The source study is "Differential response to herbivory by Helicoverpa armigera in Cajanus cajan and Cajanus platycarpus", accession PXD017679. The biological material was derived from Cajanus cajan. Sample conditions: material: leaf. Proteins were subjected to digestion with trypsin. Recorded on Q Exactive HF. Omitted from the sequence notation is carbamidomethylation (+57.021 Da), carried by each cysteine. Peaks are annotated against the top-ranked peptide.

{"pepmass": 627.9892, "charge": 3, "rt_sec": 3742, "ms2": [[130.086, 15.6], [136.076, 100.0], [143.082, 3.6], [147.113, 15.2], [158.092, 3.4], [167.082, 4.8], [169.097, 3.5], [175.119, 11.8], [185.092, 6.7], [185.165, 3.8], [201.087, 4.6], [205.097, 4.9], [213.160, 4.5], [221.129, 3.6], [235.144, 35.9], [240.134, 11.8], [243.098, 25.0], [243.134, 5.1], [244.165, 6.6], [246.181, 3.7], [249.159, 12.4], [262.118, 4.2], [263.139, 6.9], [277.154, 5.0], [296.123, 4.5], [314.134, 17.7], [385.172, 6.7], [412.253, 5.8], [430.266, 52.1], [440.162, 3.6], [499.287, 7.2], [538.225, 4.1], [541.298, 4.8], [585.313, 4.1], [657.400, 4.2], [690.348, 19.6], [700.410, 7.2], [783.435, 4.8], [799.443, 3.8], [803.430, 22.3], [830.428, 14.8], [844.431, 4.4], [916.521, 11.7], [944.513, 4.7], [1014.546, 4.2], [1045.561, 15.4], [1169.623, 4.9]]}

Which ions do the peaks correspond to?
y1-17 (130.086), immonium Y (136.076), y1 (147.113), internal PS-18 (167.082), internal PS (185.092), a2 (235.144), internal EL (243.134), y2 (246.181), b2 (263.139), internal EPS-18 (296.123), internal EPS (314.134), y4-18 (412.253), y4 (430.266), y5-18 (541.298), y6 (690.348), y7 (803.430), y8 (916.521), y9 (1045.561)

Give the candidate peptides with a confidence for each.
VYTTDEKELIMEPSVK
Match confidence: near certain

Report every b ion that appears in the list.
b2.

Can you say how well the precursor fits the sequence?
Since the calculated m/z is 627.9887, the error works out to +0.9 ppm.

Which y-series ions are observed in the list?
y1, y2, y4, y6, y7, y8 and y9.